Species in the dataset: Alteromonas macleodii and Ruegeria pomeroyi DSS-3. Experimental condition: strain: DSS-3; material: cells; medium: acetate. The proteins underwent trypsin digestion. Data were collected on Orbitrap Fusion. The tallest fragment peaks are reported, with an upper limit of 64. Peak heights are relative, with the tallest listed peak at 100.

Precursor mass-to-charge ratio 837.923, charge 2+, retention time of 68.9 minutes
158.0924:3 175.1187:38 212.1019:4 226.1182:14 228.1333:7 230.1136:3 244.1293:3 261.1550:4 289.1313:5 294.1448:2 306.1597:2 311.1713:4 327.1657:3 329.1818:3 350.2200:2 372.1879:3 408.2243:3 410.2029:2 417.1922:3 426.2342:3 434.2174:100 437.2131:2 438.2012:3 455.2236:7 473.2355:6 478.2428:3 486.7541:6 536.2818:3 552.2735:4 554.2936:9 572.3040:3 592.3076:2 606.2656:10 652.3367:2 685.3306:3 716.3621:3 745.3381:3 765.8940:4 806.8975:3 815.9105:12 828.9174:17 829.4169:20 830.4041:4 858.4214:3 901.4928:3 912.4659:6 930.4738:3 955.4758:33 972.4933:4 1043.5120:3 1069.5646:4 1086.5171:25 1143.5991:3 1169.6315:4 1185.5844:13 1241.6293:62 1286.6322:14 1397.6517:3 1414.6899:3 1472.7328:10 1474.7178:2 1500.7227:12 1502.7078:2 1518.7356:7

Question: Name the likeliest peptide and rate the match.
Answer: GSVQTVMPLRGDGAMR [0.99]

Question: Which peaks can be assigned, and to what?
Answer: 175.1187 is y1+, 306.1597 is y2+, 434.2174 is y4+, 606.2656 is y6+, 972.4933 is y9+, 486.7541 is y9++, 552.2735 is y10++, 652.3367 is y12++, 716.3621 is y13++, 765.8940 is y14++, 244.1293 is b3+, 372.1879 is b4+, 473.2355 is b5+, 572.3040 is b6+, 1241.6293 is b12+, 1500.7227 is b15+, 158.0924 is y1-NH3+, 289.1313 is y2-NH3+, 417.1922 is y4-NH3+, 745.3381 is y7-NH3+, 858.4214 is y8-NH3+, 955.4758 is y9-NH3+, 478.2428 is y9-NH3++, 1086.5171 is y10-NH3+, 1185.5844 is y11-NH3+, 1286.6322 is y12-NH3+, 1414.6899 is y13-NH3+, 226.1182 is b3-H2O+, 455.2236 is b5-H2O+, 554.2936 is b6-H2O+, 685.3306 is b7-H2O+, 1472.7328 is a15+, 828.9174 is precursor-H2O++, 829.4169 is precursor-NH3++, 212.1019 is int(QT-H2O), 228.1333 is int(VQ), 230.1136 is int(QT), 311.1713 is int(VQT-H2O), 329.1818 is int(VQT)

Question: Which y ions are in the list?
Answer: y1, y2, y4, y6, y9, y10, y12, y13 and y14.

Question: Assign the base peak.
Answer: m/z 434.2174 is y4+: the last 4 residues (GAMR), charge 1+.

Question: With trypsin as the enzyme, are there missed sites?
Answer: The number of missed sites is 1: after R10.

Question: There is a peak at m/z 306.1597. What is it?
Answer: m/z 306.1597 is identified as y2+, representing the last 2 residues (MR), charge 1+.